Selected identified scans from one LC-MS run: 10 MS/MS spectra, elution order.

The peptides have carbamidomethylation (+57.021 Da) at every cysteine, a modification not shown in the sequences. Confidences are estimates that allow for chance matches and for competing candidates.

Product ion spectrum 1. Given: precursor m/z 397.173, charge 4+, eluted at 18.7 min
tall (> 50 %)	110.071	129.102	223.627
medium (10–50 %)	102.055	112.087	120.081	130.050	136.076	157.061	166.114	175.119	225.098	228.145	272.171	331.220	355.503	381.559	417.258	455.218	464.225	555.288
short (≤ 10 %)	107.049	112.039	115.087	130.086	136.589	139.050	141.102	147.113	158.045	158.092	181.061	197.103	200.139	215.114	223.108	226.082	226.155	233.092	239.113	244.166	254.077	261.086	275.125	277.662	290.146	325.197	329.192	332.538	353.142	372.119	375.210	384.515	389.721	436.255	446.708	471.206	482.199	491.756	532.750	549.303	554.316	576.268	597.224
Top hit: (+27.99)-ENYSHHTQDDRR
Assignment confidence: probable
Competing matches: nothing close
Annotation: y1+ at 175.119, y2+ at 331.220, y2++ at 166.114, y3++ at 223.627, y7++ at 464.225, y8++ at 532.750, y8+++ at 355.503, y9++ at 576.268, y9+++ at 384.515, b1+ at 158.045, y1-NH3+ at 158.092, y3-NH3++ at 215.114, y7-H2O++ at 455.218, b2-H2O+ at 254.077, a1+ at 130.050, int SH-CO at 197.103, int SH at 225.098, int HT at 239.113, int HH at 275.125, int HTQD at 482.199, imm(E) at 102.055, imm(H) at 110.071, imm(R-NH3) at 112.087, imm(Y) at 136.076

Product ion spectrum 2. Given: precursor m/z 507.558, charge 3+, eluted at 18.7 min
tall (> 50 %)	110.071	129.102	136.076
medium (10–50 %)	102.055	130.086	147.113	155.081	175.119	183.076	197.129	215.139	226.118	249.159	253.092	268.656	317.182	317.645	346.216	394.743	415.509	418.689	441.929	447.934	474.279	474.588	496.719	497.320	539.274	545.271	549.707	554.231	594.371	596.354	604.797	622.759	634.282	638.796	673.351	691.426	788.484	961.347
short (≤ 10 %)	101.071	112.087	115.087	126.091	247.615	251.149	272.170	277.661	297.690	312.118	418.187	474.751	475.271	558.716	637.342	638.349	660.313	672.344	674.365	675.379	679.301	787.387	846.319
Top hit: YLHDDREGEGSDK
Assignment confidence: probable
Competing matches: nothing close
Annotation: y1+ at 147.113, y9++ at 496.719, y10++ at 554.231, y11++ at 622.759, y11+++ at 415.509, y12++ at 679.301, y1-H2O+ at 129.102, y1-NH3+ at 130.086, a2+ at 249.159, imm(E) at 102.055, imm(H) at 110.071, imm(R-NH3) at 112.087, imm(Y) at 136.076

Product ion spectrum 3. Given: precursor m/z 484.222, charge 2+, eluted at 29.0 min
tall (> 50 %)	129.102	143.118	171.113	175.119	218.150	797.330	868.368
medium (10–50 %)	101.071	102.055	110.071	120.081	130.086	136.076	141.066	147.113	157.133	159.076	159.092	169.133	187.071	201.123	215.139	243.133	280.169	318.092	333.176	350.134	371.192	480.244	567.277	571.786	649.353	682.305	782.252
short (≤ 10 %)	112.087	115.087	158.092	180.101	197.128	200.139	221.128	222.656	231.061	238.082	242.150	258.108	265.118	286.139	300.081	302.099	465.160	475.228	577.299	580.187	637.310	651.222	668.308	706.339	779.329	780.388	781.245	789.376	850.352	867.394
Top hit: VADN(+0.98)SFDAK
Assignment confidence: confident
Competing matches: nothing close
Annotation: y1+ at 147.113, y2+ at 218.150, y3+ at 333.176, y4+ at 480.244, y5+ at 567.277, y6+ at 682.305, y7+ at 797.330, y8+ at 868.368, b2+ at 171.113, b3+ at 286.139, y1-H2O+ at 129.102, y1-NH3+ at 130.086, y2-H2O+ at 200.139, y2-NH3+ at 201.123, y8-H2O+ at 850.352, a2+ at 143.118, int AD-CO at 159.076, int AD at 187.071, int DN(+0.98) at 231.061, int DN(+0.98)S-H2O at 300.081, int ADN(+0.98) at 302.099, int DN(+0.98)S at 318.092, int N(+0.98)SF at 350.134, int DN(+0.98)SF at 465.160, imm(F) at 120.081

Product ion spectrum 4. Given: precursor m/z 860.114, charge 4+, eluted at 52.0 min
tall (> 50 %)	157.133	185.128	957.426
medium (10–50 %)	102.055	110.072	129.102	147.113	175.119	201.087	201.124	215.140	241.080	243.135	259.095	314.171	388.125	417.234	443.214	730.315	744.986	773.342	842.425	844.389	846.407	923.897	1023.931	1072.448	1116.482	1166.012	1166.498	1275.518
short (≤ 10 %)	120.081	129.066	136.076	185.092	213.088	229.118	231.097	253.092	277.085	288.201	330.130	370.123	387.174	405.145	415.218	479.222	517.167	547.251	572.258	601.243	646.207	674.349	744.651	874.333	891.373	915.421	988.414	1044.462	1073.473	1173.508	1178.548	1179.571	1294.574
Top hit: ALEEEEM(+15.99)EQVGQAEHLEEEHDPSPEEQDR as its M+2 isotope
Assignment confidence: probable
Competing matches: ALEEEEM(+15.99)EQ(+0.98)VGQAEHLEEEHDPSPEEQDR as its M+1 isotope - unlikely
Annotation, assuming the first: y1+ at 175.119, y4+ at 547.251, y6+ at 773.342, y6++ at 387.174, y8+ at 957.426, y8++ at 479.222, y9+ at 1072.448, y15++ at 923.897, y16++ at 988.414, y17++ at 1023.931, y19++ at 1116.482, y19+++ at 744.651, y20++ at 1166.012, y22++ at 1294.574, b2+ at 185.128, b3+ at 314.171, b4+ at 443.214, b5+ at 572.258, y5-NH3++ at 330.130, b20-H2O++ at 1173.508, a2+ at 157.133, a4+ at 415.218, int PS at 185.092, int AE at 201.087, int DP at 213.088, int LE-CO at 215.140, int EE-CO at 231.097, int EE-H2O at 241.080, int LE at 243.135, int HD at 253.092, int EE at 259.095, int EM(+15.99) at 277.085, int M(+15.99)EQ at 405.145, imm(E) at 102.055, imm(H) at 110.072, y19+++ isotope at 744.986

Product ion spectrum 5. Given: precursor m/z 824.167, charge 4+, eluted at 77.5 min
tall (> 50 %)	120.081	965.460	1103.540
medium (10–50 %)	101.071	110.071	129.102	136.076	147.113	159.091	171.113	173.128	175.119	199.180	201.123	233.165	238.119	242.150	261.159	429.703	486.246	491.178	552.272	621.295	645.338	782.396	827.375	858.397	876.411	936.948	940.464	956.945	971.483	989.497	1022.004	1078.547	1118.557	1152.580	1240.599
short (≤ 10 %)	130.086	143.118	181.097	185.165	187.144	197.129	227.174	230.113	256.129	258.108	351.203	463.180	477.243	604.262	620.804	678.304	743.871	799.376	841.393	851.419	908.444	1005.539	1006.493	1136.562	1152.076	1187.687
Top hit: QESYLGPTLFLLGGNSQFVHPSHHPEIMR as its M+2 isotope
Assignment confidence: confident
Competing matches: nothing close
Annotation: y1+ at 175.119, y5+ at 645.338, y6+ at 782.396, y8+ at 1006.493, y9+ at 1103.540, y9++ at 552.272, y10+ at 1240.599, y10++ at 620.804, y12++ at 743.871, y14++ at 851.419, y15++ at 908.444, y16++ at 936.948, y17++ at 965.460, y18++ at 1022.004, y19++ at 1078.547, y20++ at 1152.076, b2+ at 258.108, b6+ at 678.304, b8+ at 876.411, b9+ at 989.497, b10+ at 1136.562, y17-NH3++ at 956.945, b4-NH3+ at 491.178, b5-NH3+ at 604.262, b8-H2O+ at 858.397, b9-H2O+ at 971.483, b10-H2O+ at 1118.557, a1+ at 101.071, a2+ at 230.113, int LG-CO at 143.118, int LG at 171.113, int LL-CO at 199.180, int LL at 227.174, int LF-CO at 233.165, int GPT-H2O at 238.119, int GPT at 256.129, int LF at 261.159, int HPEI at 477.243, imm(H) at 110.071, imm(F) at 120.081, imm(Y) at 136.076, y20++ isotope at 1152.580

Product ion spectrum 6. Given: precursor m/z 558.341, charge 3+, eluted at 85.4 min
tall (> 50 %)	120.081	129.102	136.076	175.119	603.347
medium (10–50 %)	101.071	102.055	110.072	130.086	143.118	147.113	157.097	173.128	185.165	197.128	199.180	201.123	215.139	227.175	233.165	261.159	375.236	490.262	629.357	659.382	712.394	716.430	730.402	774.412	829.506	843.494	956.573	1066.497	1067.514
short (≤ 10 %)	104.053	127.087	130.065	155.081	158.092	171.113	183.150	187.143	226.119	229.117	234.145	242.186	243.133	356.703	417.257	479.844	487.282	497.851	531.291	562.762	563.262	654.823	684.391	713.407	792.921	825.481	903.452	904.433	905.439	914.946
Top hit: KQSVSVTLLILDISR as its M+1 isotope
Assignment confidence: confident
Competing matches: nothing close
Annotation: y1+ at 175.119, y3+ at 375.236, y4+ at 490.262, y5+ at 603.347, y6+ at 716.430, y7+ at 829.506, b6+ at 629.357, b7+ at 730.402, b8+ at 843.494, b9+ at 956.573, y1-NH3+ at 158.092, b2-H2O++ at 120.081, b7-H2O+ at 712.394, b7-H2O++ at 356.703, b8-H2O+ at 825.481, imm(Q) at 101.071

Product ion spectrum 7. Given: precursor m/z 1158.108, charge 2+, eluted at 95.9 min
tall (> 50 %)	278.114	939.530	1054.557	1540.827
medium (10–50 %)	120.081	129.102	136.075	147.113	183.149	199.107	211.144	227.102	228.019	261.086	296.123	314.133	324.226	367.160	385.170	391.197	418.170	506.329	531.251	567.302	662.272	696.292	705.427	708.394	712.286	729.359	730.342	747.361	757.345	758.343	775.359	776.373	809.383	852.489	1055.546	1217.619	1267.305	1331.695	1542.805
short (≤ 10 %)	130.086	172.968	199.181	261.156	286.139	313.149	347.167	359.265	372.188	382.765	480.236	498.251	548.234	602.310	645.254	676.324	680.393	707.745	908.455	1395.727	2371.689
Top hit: YNLPESAPLIYN(+0.98)SFAQFLVK
Assignment confidence: confident
Competing matches: nothing close
Annotation: y1+ at 147.113, y3+ at 359.265, y4+ at 506.329, y6+ at 705.427, y7+ at 852.489, y8+ at 939.530, y9+ at 1054.557, y10+ at 1217.619, y13+ at 1540.827, b2+ at 278.114, b3+ at 391.197, b7+ at 775.359, y1-H2O+ at 129.102, y1-NH3+ at 130.086, b2-NH3+ at 261.086, b7-H2O+ at 757.345, b7-NH3+ at 758.343, int LP-CO at 183.149, int PE-CO at 199.107, int LP at 211.144, int PE at 227.102, int PES-H2O at 296.123, int PES at 314.133, int PLI at 324.226, int PESA at 385.170, imm(F) at 120.081, imm(Y) at 136.075

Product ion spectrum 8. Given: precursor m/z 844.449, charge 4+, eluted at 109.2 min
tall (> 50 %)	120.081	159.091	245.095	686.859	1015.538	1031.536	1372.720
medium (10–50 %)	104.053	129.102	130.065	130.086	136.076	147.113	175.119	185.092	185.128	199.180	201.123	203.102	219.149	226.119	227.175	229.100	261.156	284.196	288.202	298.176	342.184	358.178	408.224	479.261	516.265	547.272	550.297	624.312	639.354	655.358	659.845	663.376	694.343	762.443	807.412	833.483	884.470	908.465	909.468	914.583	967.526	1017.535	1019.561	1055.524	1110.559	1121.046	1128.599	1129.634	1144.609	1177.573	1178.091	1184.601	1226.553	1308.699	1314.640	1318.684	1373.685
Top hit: AKDLVELDPEVEGTKPSATEMIWAVLAAFNK as its M+2 isotope
Assignment confidence: probable
Competing matches: nothing close
Annotation: y1+ at 147.113, y2+ at 261.156, y3+ at 408.224, y4+ at 479.261, y5+ at 550.297, y6+ at 663.376, y7+ at 762.443, y8+ at 833.483, y9+ at 1019.561, b8+ at 884.470, b10+ at 1110.559, b20++ at 1055.524, b21++ at 1121.046, b22++ at 1177.573, y1-H2O+ at 129.102, y1-NH3+ at 130.086, b10-NH3++ at 547.272, int AVL at 284.196, imm(M) at 104.053, imm(F) at 120.081, imm(W) at 159.091

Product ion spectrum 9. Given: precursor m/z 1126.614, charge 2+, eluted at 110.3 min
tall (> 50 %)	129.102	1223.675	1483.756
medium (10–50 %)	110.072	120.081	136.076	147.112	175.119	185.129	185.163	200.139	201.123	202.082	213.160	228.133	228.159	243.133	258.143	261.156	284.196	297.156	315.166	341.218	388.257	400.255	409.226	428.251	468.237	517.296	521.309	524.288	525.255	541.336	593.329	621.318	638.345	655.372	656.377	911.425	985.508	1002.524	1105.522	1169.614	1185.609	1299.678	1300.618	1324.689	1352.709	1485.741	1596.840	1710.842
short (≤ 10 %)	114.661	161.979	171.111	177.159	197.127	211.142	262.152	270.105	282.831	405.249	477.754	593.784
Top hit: ISNLLNIMEPSLLQFYISR as its M+1 isotope
Assignment confidence: confident
Competing matches: nothing close
Annotation: y1+ at 175.119, y2+ at 262.152, y10+ at 1223.675, y11+ at 1352.709, y12+ at 1483.756, y13+ at 1596.840, b2+ at 201.123, b3+ at 315.166, b4+ at 428.251, b5+ at 541.336, b6+ at 655.372, b3-H2O+ at 297.156, b6-NH3+ at 638.345, a4+ at 400.255, int NLL at 341.218, imm(F) at 120.081, imm(Y) at 136.076, b6+ isotope at 656.377

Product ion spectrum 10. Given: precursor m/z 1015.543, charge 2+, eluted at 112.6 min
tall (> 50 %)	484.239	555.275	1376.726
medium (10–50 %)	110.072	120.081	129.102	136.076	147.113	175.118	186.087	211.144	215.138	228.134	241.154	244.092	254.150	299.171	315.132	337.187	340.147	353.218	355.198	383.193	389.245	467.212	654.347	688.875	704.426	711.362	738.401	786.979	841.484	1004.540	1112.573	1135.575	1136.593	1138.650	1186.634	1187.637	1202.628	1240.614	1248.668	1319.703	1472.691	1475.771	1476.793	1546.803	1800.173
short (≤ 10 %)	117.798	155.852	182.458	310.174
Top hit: (+27.99)-VLNEAVGALMYHTITLTR
Assignment confidence: probable
Competing matches: nothing close
Annotation: y1+ at 175.118, y3+ at 389.245, y6+ at 704.426, y7+ at 841.484, y8+ at 1004.540, y9+ at 1135.575, y10+ at 1248.668, y11+ at 1319.703, y12+ at 1376.726, y12++ at 688.875, y13+ at 1475.771, y13++ at 738.401, y14+ at 1546.803, b2+ at 241.154, b3+ at 355.198, b4+ at 484.239, b5+ at 555.275, b6+ at 654.347, b7+ at 711.362, b3-H2O+ at 337.187, b4-NH3+ at 467.212, int TI at 215.138, int LN at 228.134, int NE at 244.092, int AVGA at 299.171, imm(H) at 110.072, imm(Y) at 136.076

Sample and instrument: The sample was sourced from Homo sapiens. The sample: strain: VCaP; material: prostate cancer cell line. The digest was prepared with trypsin. Instrument used: Q Exactive Plus. Fragmentation used: HCD.